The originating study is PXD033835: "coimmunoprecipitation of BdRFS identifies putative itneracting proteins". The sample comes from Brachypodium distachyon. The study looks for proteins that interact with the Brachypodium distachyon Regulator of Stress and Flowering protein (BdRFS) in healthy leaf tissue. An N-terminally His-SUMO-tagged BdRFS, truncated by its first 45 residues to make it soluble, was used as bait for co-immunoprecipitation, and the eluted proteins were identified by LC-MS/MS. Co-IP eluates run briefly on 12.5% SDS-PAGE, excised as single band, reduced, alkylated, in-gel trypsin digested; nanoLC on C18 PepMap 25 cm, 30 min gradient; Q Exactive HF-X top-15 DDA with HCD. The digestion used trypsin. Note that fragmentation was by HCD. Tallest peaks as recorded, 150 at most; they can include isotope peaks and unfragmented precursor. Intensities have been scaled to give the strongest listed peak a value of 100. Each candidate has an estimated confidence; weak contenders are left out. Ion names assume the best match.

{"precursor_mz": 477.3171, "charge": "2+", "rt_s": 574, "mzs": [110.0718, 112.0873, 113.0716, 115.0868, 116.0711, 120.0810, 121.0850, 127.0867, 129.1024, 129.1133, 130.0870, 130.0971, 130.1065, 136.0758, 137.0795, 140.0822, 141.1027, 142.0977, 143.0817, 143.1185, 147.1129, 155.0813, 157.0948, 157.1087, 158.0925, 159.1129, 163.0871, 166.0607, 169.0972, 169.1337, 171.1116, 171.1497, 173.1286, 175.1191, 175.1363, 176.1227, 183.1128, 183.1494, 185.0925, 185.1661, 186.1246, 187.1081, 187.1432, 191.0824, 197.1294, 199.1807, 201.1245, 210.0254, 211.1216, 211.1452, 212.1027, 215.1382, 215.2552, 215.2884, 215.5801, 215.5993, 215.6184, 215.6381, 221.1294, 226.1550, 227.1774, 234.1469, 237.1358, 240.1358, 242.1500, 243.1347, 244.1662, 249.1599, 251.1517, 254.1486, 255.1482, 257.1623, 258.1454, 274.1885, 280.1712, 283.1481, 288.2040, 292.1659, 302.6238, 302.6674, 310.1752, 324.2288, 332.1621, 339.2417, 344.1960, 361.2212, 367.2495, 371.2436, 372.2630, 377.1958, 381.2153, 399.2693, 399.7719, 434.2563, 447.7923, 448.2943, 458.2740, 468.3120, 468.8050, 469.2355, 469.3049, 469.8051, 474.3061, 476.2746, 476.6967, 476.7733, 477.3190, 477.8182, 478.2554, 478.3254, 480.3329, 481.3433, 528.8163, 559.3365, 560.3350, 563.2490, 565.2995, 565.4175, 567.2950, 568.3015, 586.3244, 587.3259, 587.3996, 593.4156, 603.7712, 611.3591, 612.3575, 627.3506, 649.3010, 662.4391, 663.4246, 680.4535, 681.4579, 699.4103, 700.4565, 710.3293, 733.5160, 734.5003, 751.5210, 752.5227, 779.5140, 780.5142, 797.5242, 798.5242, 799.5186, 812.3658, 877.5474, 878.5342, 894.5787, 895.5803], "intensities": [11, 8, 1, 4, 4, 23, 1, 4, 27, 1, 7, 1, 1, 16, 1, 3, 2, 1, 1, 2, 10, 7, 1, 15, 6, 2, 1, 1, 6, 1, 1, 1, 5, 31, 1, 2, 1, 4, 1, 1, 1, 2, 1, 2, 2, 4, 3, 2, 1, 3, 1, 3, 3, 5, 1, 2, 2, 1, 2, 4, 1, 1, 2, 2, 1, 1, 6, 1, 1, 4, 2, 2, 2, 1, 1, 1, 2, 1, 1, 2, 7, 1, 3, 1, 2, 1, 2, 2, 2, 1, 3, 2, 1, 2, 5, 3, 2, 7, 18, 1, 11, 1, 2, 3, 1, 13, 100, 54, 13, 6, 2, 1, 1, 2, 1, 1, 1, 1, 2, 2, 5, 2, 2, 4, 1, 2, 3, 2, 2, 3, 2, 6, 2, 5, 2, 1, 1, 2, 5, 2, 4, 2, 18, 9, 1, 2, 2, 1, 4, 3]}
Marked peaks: y1 +R 175.1191; y2 +V 274.1885; y3 +S 361.2212; y4 +L 474.3061; y5 +L 587.3996; y7 +PL 797.5242; y7^2+ 399.2693; b3 +RPL 367.2495; b4 +L 480.3329; b5 +L 593.4156; b6 +S 680.4535; b7 +V 779.5140; y1-18 157.1087; y1-17 158.0925; y2-17 257.1623; y3-17 344.1960; b2-17 237.1358; b5-18^2+ 288.2040; b6-18 662.4391; b6-17 663.4246; a1 129.1133; a5 565.4175; a7 751.5210; precursor-18^2+ 468.3120; precursor-17^2+ 468.8050; precursor^2+ 477.3190; PLL internal 324.2288; immonium R-17 112.0873; y1 isotope 176.1227; y7^2+ isotope 399.7719; precursor-17^2+ isotope 469.3049; precursor-17^2+ 2nd isotope 469.8051; precursor^2+ isotope 477.8182; b6 isotope 681.4579; a7 isotope 752.5227; b7 isotope 780.5142; y7 isotope 798.5242
Peptide matches:
* RPLLLSVR (0.99)
Formula: C43H80N14O10
Precursor error: +1.5 ppm
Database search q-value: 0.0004
Source protein: Pyruvate, phosphate dikinase (LOC100840523, A0A0Q3J0Y5)
Taxon: Brachypodium distachyon
Precursor neutral mass: 952.620 Da
Stretches of unproven order: P2-L3